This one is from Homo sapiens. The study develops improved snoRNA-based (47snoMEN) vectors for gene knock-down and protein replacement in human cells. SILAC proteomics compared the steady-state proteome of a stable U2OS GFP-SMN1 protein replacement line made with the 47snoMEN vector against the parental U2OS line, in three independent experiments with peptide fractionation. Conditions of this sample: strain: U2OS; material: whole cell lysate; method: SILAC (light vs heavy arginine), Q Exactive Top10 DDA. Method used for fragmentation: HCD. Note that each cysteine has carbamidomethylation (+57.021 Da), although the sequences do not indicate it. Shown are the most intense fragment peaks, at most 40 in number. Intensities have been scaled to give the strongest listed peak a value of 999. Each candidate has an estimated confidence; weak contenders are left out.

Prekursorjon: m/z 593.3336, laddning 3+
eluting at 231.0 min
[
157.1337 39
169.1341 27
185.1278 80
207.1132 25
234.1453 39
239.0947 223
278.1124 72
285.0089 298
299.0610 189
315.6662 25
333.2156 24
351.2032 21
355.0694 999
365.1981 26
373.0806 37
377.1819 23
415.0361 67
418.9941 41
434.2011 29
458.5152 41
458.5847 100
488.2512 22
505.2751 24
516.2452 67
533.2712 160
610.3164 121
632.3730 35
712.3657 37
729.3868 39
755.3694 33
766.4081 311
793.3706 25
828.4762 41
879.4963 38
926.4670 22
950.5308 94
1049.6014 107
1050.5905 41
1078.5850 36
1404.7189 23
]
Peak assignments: a2 157.1337, b2 185.1278, y2 234.1453, y3 333.2156, int. VYN 377.1819, int. GVYN 434.2011, a5 505.2751, b5-NH3 516.2452, b5 533.2712, y5 610.3164, b7-NH3 712.3657, b7 729.3868, y7 766.4081, b8 828.4762, y8 879.4963, y9 950.5308, y10 1049.6014
Possible peptides:
  IAAYNPVVALGVYNVSK | 99%
Molecular formula: C83H132N20O23; Intensity explained: 34%; Backbone bonds with an ion: 9 of 16; Species: Homo sapiens; Precursor neutral mass: 1776.979 Da